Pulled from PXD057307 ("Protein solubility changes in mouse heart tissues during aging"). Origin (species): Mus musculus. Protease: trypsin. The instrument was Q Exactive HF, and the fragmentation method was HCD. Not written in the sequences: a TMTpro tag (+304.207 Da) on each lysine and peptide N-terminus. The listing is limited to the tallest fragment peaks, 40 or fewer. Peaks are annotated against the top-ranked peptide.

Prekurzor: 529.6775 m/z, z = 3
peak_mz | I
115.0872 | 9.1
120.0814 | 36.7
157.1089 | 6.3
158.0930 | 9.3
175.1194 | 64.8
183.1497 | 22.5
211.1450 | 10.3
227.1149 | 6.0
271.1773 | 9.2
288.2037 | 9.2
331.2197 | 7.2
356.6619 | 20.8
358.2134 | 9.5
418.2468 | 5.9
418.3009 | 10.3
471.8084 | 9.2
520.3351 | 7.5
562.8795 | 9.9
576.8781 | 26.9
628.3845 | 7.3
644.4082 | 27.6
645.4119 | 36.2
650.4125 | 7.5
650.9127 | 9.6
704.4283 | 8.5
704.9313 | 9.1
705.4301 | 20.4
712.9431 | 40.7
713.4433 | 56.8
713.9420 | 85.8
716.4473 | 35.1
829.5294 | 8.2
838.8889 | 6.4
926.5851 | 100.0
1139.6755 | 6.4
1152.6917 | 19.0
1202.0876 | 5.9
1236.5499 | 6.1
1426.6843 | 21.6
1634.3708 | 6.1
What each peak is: 120.08 imm(F), 157.11 y1-H2O, 158.09 y1-NH3, 175.12 y1, 183.15 internal PI-CO, 211.15 internal PI, 271.18 y2-NH3, 288.20 y2, 331.22 b3(2+), 358.21 internal PIF, 418.25 y3-NH3, 418.30 b1, 471.81 b6(2+), 520.34 b7(2+), 576.88 b8(2+), 628.38 y5-NH3, 644.41 b3-NH3, 645.41 y5, 650.41 b9(2+), 650.91 b9(2+)+i, 716.45 y6, 829.53 y7, 926.59 y8, 1152.69 y10-NH3
Top hit: ISRPIAPIFIR
Chance of being right: 0.99
PTMs: only the fixed ones
Chemical formula: C69[13C]7H128N18[15N]2O16
Theoretical neutral mass: 1585.9993 Da
Precursor mass error: +7.2 ppm
Intensity explained: 61%
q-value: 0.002
Neutral mass: 1586.011 Da
Order not fixed by the main ion series: S2-R3